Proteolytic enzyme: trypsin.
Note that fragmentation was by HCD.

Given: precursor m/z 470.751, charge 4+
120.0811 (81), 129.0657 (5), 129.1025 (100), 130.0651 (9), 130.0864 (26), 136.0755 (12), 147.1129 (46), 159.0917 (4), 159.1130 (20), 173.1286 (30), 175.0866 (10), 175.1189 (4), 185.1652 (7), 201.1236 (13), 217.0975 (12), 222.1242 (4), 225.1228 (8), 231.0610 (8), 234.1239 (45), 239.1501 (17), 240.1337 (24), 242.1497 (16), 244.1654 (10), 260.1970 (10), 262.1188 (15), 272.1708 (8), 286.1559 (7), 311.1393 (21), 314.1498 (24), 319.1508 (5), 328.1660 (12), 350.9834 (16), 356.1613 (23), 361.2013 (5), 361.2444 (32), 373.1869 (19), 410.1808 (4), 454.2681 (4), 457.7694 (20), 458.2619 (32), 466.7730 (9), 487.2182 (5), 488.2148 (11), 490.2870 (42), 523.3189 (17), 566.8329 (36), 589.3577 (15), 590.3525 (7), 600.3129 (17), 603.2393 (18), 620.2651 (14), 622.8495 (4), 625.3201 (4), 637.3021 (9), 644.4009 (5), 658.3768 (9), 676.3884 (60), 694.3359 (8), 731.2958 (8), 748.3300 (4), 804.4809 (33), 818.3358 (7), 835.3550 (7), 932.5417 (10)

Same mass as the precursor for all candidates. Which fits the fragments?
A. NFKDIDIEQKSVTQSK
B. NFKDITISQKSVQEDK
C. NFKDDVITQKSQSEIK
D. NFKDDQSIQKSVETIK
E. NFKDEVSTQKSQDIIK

Choose D, NFKDDQSIQKSVETIK. Ion matches (b and y): 2 for A, 2 for B, 4 for C, 15 for D and 3 for E.

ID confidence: 0.99
Peak labels:
ion	m/z
Imm-F	120.0811
y1-H2O+	129.1025
y1-NH3+	130.0864
y1+	147.1129
int SI-CO	173.1286
int SI	201.1236
int DD	231.0610
a2+	234.1239
int IQ	242.1497
y2+	260.1970
b2+	262.1188
y3+	361.2444
b3-NH3+	373.1869
y8-H2O++	457.7694
y8-NH3++	458.2619
y8++	466.7730
int KDDQ	487.2182
b4-NH3+	488.2148
y4+	490.2870
y9++	523.3189
y10++	566.8329
y5+	589.3577
b5-NH3+	603.2393
b5+	620.2651
y6-H2O+	658.3768
y6+	676.3884
b6-NH3+	731.2958
b6+	748.3300
y7+	804.4809
b7-NH3+	818.3358
b7+	835.3550
y8+	932.5417